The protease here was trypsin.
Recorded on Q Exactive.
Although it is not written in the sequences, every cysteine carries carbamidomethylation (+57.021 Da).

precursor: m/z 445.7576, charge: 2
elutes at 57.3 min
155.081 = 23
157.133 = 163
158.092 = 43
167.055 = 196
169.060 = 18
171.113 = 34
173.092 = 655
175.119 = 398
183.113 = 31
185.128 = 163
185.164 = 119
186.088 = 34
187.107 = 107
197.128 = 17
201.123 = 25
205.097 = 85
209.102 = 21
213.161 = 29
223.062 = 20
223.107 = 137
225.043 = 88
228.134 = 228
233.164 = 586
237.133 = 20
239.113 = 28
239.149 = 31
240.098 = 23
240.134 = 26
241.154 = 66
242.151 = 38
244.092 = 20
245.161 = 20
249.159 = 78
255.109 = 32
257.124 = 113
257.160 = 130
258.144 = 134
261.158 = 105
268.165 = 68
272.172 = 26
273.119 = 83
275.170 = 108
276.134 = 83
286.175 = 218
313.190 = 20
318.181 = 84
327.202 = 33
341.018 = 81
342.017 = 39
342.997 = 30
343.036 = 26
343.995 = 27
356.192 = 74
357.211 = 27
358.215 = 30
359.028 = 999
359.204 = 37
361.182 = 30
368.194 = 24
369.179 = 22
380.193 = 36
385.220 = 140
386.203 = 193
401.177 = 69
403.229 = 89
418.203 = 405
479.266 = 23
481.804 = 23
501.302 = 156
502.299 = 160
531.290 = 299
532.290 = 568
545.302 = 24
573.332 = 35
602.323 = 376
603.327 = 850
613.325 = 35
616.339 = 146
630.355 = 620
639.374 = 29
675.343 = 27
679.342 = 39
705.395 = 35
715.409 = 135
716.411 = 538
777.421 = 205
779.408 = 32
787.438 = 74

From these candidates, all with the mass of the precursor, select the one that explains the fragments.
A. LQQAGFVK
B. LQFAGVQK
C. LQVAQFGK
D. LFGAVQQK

Result: D, LFGAVQQK. Per candidate, the matched b and y ions number 3 for A, 5 for B, 4 for C and 9 for D.

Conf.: 99%
Peak labels: 228.134 (int GAV); 233.164 (a2); 257.160 (y2-H2O); 258.144 (y2-NH3); 261.158 (b2); 275.170 (y2); 276.134 (int FGA); 318.181 (b3); 356.192 (int VQQ); 385.220 (y3-H2O); 386.203 (y3-NH3); 403.229 (y3); 502.299 (y4); 573.332 (y5); 613.325 (y6-NH3); 616.339 (b6); 630.355 (y6); 777.421 (y7)
Likely interfering peptide: TALALGADR/2 at m/z 444.25, with 173.092 (b2); 175.119 (y1); 286.175 (b3); 357.211 (b4); 361.182 (y3); 418.203 (y4); 531.290 (y5); 602.323 (y6); 715.409 (y7)